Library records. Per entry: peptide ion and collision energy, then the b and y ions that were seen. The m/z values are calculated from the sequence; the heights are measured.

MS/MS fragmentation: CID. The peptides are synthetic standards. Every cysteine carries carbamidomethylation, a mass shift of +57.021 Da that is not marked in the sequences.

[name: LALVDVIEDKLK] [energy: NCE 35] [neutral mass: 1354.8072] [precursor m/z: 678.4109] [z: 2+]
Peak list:
260.197 <6> <y2>
298.213 <18> <b3>
373.226 <2> <y6++>
388.292 <15> <y3>
397.281 <9> <b4>
422.761 <2> <y7++>
480.274 <12> <y8++>
503.319 <14> <y4>
512.308 <21> <b5>
529.808 <15> <y9++>
548.816 <5> <b10++>
586.350 <55> <y10++>
605.358 <5> <b11++>
611.376 <42> <b6>
621.869 <46> <y11++>
632.361 <33> <y5>
724.460 <8> <b7>
745.445 <52> <y6>
844.514 <46> <y7>
853.503 <9> <b8>
959.541 <100> <y8>
968.530 <14> <b9>
1058.609 <44> <y9>
1096.625 <6> <b10>
1171.693 <14> <y10>
1209.709 <13> <b11>
1242.730 <1> <y11>

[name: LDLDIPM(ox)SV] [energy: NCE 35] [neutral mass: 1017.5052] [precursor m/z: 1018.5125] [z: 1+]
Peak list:
449.206 <100> <y4>
562.291 <3> <y5>
570.313 <3> <b5>
790.401 <3> <y7>
814.401 <3> <b7>
901.434 <16> <b8>

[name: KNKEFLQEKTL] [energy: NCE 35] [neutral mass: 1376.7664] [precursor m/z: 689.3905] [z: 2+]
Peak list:
233.150 <3> <y2>
243.145 <4> <b2>
309.676 <2> <y5++>
361.245 <8> <y3>
371.240 <7> <b3>
444.751 <3> <b7++>
490.287 <10> <y4>
500.283 <9> <b4>
504.274 <3> <y8++>
509.272 <4> <b8++>
568.322 <7> <y9++>
573.319 <100> <b9++>
618.346 <9> <y5>
623.843 <61> <b10++>
625.343 <45> <y10++>
647.351 <16> <b5>
731.430 <8> <y6>
760.435 <14> <b6>
878.498 <13> <y7>
888.494 <13> <b7>
1007.541 <9> <y8>
1017.536 <25> <b8>
1135.636 <9> <y9>
1145.631 <11> <b9>
1249.679 <7> <y10>

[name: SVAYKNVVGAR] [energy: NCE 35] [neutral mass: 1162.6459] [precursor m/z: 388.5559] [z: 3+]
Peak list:
175.119 <2> <y1>
187.108 <9> <b2>
201.627 <1> <y4++>
303.178 <11> <y3>
372.230 <6> <y7++>
381.711 <2> <b7++>
402.246 <5> <y4>
421.208 <1> <b4>
431.245 <7> <b8++>
453.761 <6> <y8++>
489.280 <100> <y9++>
762.414 <3> <b7>

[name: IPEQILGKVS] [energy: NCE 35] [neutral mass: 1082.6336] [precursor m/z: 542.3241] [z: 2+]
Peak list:
205.118 <8> <y2>
211.144 <5> <b2>
333.213 <3> <y3>
340.187 <7> <b3>
390.235 <19> <y4>
437.256 <2> <y8++>
440.269 <13> <b8++>
468.245 <10> <b4>
485.782 <80> <y9++>
489.803 <100> <b9++>
503.319 <16> <y5>
581.329 <22> <b5>
616.403 <7> <y6>
694.413 <21> <b6>
744.461 <5> <y7>
751.435 <11> <b7>
873.504 <10> <y8>
879.530 <45> <b8>
970.557 <9> <y9>
978.598 <4> <b9>

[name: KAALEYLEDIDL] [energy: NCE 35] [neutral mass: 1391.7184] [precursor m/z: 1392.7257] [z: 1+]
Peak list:
513.303 <4> <b5>
676.366 <8> <b6>
789.451 <16> <b7>
918.493 <22> <b8>
1033.520 <49> <b9>
1146.604 <100> <b10>
1261.631 <67> <b11>

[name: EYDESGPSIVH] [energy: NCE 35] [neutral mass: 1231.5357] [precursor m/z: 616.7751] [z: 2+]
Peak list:
255.145 <23> <y2>
276.661 <3> <y5++>
293.113 <7> <b2>
305.171 <1> <y6++>
348.687 <1> <y7++>
368.229 <13> <y3>
408.140 <6> <b3>
413.209 <5> <y8++>
455.261 <8> <y4>
470.722 <11> <y9++>
537.183 <12> <b4>
552.314 <81> <y5>
609.336 <93> <y6>
624.215 <2> <b5>
681.236 <12> <b6>
696.367 <100> <y7>
778.289 <3> <b7>
825.410 <19> <y8>
865.321 <2> <b8>
940.437 <35> <y9>
978.405 <4> <b9>
1077.474 <12> <b10>

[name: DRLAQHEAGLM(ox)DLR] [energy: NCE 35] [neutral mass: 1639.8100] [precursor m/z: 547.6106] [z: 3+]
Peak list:
175.119 <3> <y1>
272.135 <2> <b2>
288.203 <87> <y2>
361.191 <23> <b6++>
403.230 <6> <y3>
425.712 <69> <b7++>
456.257 <3> <b4>
461.230 <38> <b8++>
489.741 <20> <b9++>
529.258 <9> <y9++>
584.315 <20> <b5>
619.801 <8> <b11++>
663.349 <3> <y5>
677.314 <100> <b12++>
685.348 <2> <y12++>
720.371 <21> <y6>
721.374 <18> <b6>
733.856 <2> <b13++>
791.408 <30> <y7>
850.417 <3> <b7>
920.451 <8> <y8>
921.454 <5> <b8>

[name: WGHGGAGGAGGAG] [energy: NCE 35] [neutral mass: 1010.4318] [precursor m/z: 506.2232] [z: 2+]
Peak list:
204.098 <2> <y3>
261.119 <4> <y4>
332.156 <2> <y5>
376.167 <2> <b9++>
381.167 <4> <b3>
384.673 <2> <y11++>
389.178 <4> <y6>
404.678 <7> <b10++>
413.184 <2> <y12++>
433.189 <31> <b11++>
438.188 <2> <b4>
446.199 <18> <y7>
468.707 <100> <b12++>
495.210 <4> <b5>
566.247 <8> <b6>
623.268 <4> <b7>
631.279 <4> <y10>
680.290 <4> <b8>
751.327 <26> <b9>
768.338 <2> <y11>
808.349 <11> <b10>
825.360 <2> <y12>
865.370 <14> <b11>